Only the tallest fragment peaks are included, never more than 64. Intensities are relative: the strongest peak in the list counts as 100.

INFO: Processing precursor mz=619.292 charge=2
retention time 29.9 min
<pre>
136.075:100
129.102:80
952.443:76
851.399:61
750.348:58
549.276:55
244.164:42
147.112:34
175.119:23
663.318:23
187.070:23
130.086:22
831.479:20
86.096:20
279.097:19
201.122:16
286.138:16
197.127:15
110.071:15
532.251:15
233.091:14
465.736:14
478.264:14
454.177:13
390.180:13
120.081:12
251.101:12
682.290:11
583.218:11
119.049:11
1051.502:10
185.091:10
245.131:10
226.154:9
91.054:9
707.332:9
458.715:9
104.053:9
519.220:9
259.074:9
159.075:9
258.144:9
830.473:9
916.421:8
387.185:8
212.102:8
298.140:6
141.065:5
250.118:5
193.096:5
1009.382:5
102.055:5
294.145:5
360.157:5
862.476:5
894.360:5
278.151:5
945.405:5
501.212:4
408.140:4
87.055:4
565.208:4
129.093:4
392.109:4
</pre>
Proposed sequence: ADVTTSNPNYR (prob. 99%)
Monoisotopic mass: 1236.5735 Da | Share of listed intensity explained: 47% | Cleavages seen: 7 of 10 | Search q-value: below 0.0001 | Source protein: CUB domain-containing protein (MEDL_29975, A0A8S3S528) | Position in protein: 51-61 | Organism: Mytilus edulis | Neutral mass: 1236.569 Da | Stretches of unproven order: A1-D2, P8-Y10
Fragment matches: 87.055 Imm-N, 136.075 Imm-Y, 159.075 a2, 175.119 y1, 187.070 b2, 201.122 int(VT), 212.102 int(NP), 258.144 a3, 286.138 b3, 387.185 b4, 532.251 y4-NH3, 549.276 y4, 663.318 y5, 750.348 y6, 851.399 y7, 952.443 y8, 1051.502 y9

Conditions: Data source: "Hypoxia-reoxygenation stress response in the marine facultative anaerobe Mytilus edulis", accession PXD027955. The sample was prepared from Mytilus edulis. Sample conditions: material: digestive gland mitochondria; extract: phosphoprotein enrichment; treatment: hypoxia-reoxygenation (10 min anoxia, 15 min reoxygenation). The digest was prepared with trypsin. These spectra were measured on Q Exactive.